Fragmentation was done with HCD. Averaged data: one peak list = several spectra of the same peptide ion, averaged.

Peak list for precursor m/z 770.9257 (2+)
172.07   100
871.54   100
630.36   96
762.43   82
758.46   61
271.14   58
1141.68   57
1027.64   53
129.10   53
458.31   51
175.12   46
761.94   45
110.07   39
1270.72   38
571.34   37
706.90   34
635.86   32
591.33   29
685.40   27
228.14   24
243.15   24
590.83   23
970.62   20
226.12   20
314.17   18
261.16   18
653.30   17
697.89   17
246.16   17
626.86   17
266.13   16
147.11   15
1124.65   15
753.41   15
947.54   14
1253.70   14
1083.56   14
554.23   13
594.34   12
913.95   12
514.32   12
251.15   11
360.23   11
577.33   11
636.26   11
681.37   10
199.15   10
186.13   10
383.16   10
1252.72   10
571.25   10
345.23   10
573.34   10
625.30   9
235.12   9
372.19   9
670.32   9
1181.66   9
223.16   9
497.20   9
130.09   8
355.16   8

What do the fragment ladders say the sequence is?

Precursor m/z 770.9257 at 2+ works out to 1539.837 Da neutral mass.

y fragments, read from the C-terminus, starting with one water and one proton (19.018):
y1 175.12: +156.10 = R
y2 246.16: +71.04 = A
y3 345.23: +99.07 = V
y4 458.31: +113.08 = L/I
y5 573.34: +115.03 = D
y6 630.36: +57.02 = G
y7 758.46: +128.10 = K
y8 871.54: +113.08 = L/I
y9 970.62: +99.08 = V
y10 1027.64: +57.02 = G
y11 1141.68: +114.04 = N
y12 1270.72: +129.04 = E
Subtract the last y ion from the whole peptide (MH+): 270.12 = a gap that may be N + R (this step gives no order)

We read the b series from the N-terminus, starting from a proton (1.007):
b2 172.07: +171.06 = a gap that may be G + N (this step gives no order)
b3 271.14: +99.07 = V
b(n) 571.25: +300.11 = a gap that may be H + Y, or N + W (this step gives no order)
b(n) 670.32: +99.07 = V
b(n) 1083.56: +413.24 = residues left unassigned

The steps fix {171.06}VENGVLKGDLVAR, where a mass stands for residues that they leave open. Each L may be isoleucine.

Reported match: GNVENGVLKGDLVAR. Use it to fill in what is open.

- GN: calculated 171.064, observed 171.06
Calculated mass 1539.837 Da; observed 1539.837 Da.

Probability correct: 99%
Matched peaks: b2 at 172.07; y1 at 175.12; internal-KG at 186.13; a3 at 243.15; y2 at 246.16; b3 at 271.14; y3 at 345.23; b4-NH3 at 383.16; y4 at 458.31; b5-NH3 at 497.20; y10²⁺ at 514.32; b6-NH3 at 554.23; b6 at 571.25; y11²⁺ at 571.34; y5 at 573.34; y12-H2O²⁺ at 626.86; y6 at 630.36; y12²⁺ at 635.86; b7-NH3 at 653.30; b7 at 670.32; y13²⁺ at 685.40; y7 at 758.46; y8 at 871.54; y9 at 970.62; y10 at 1027.64; b11 at 1083.56; y11-NH3 at 1124.65; y11 at 1141.68; y12-H2O at 1252.72; y12-NH3 at 1253.70; y12 at 1270.72